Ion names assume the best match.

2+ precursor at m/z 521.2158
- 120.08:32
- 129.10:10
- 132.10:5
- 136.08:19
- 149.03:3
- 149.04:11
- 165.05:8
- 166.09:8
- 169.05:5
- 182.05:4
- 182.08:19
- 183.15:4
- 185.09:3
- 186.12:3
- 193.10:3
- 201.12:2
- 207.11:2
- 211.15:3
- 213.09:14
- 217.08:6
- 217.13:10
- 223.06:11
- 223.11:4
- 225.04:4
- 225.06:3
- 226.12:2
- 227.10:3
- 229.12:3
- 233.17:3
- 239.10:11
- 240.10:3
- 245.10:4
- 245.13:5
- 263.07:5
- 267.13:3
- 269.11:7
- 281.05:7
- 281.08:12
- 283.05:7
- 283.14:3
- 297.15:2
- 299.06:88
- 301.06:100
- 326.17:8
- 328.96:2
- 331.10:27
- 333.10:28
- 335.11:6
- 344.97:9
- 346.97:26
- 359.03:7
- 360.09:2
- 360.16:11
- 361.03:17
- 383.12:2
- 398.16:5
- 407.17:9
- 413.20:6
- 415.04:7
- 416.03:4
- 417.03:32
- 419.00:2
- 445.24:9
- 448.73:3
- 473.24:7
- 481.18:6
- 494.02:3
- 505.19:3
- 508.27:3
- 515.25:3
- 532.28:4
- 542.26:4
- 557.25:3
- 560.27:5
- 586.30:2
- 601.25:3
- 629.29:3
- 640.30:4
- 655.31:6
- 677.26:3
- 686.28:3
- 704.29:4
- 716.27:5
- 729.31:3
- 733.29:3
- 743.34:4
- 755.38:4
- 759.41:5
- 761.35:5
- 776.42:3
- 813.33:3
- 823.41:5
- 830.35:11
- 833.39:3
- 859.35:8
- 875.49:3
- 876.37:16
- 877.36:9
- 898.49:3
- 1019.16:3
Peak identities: 281.08: y2 +DM[Oxidation] | 245.13: b2 +FP | 360.16: b3 +D | 473.24: b4 +L | 560.27: b5 +S | 761.35: b7 +SN | 876.37: b8 +D | 217.08: y2-CH4SO | 263.07: y2-H2O | 505.19: y5-CH4SO | 830.35: y8-CH4SO | 542.26: b5-H2O | 629.29: b6-H2O | 743.34: b7-H2O | 859.35: b8-NH3 | 217.13: a2 | 445.24: a4 | 532.28: a5
Putative peptide: FPDLSSNDM[Oxidation]
Assignment confidence: probable, 90%
PTMs: oxidation on M9
Explained intensity: 15%
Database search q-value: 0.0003
Order not shown by the fragments: F1-P2, S6-N7

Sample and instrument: Sample species: Homo sapiens. Experimental condition: strain: C1R.B*35:01; material: B-lymphoblastoid cells; genotype: transfected with HLA-B*35:01; treatment: uninfected; extract: HLA class I peptides immunopurified with W6/32 antibody; fraction: pool 8. Protease treatment was omitted before the peptides were measured. Source instrument: Q Exactive.